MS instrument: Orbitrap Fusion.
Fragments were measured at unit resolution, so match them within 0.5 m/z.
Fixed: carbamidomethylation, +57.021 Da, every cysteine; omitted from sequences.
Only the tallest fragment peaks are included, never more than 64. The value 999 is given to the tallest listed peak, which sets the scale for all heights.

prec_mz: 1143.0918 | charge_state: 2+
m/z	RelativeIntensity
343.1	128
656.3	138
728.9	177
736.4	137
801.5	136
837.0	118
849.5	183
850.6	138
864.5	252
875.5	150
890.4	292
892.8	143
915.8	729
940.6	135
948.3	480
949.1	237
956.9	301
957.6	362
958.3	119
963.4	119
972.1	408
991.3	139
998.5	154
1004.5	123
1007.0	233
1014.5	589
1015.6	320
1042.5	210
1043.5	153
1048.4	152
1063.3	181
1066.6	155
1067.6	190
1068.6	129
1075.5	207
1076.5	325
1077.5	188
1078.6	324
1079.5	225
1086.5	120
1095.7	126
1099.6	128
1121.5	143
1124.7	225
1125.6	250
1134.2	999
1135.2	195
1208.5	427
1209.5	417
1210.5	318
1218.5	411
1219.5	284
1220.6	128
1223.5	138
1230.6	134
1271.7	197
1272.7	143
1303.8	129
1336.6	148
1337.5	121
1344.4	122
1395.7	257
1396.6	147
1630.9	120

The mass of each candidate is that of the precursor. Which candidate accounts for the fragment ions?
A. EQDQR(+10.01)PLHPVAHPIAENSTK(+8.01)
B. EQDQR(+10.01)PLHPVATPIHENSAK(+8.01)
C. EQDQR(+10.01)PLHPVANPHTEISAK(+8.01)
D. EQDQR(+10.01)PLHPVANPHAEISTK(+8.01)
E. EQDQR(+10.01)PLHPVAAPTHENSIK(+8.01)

EQDQR(+10.01)PLHPVANPHAEISTK(+8.01), labeled D. In terms of matched b and y ions, the counts are 12 for A, 8 for B, 11 for C, 15 for D and 8 for E.

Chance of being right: 0.99
Peak annotations:
* 343.1 = y3
* 656.3 = y6
* 890.4 = y8
* 1004.5 = y9
* 1075.5 = y10
* 1271.7 = y12
* 956.9 = y17^2
* 1078.6 = y19^2
* 1014.5 = b8
* 1395.7 = b12
* 915.8 = b16^2
* 972.1 = b17^2
* 736.4 = a6
* 849.5 = a7
* 1134.2 = precursor-18^2
* 1015.6 = b8 iso1
* 1272.7 = y12 iso1
* 1396.6 = b12 iso1